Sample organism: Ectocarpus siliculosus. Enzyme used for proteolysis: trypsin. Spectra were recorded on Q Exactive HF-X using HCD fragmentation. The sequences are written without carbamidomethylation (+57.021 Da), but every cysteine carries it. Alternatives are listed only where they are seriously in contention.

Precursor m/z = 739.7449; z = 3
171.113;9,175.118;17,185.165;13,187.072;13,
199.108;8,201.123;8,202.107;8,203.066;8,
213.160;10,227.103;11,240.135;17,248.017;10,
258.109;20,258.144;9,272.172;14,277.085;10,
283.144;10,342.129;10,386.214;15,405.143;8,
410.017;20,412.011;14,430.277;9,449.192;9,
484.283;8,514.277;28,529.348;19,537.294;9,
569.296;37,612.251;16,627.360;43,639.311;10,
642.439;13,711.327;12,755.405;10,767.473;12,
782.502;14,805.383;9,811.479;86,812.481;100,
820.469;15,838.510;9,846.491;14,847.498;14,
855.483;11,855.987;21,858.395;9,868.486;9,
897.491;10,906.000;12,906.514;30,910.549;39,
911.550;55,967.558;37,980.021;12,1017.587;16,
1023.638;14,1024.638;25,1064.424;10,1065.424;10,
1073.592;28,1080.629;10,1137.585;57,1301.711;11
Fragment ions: y_9 1137.585; y_9++ 569.296; b_2 213.160; b_8 767.473; b_9 838.510; b_10 967.558; b_10++ 484.283; b_11 1080.629; y_9-CH4SO 1073.592; y_9-CH4SO++ 537.294; a_2 185.165
Assignment: VLKANGLAAEIPEDLYM[Oxidation]LIK
Probability correct: 90%
Mods: oxidation on M17 | Chemical formula: C101H169N23O30S | Error: +0.1 ppm | Order taken from the database: V1-L2, K3-A8, P12-K20
Likely also present: AGEM[Oxidation]TADEIEKLVAIIQNPR [z=3] - y_1 175.118; b_3 258.109; y_2 272.172; y_3 386.214; b_4 405.143; y_4 514.277; y_5 627.360; y_7 811.479; y_8 910.549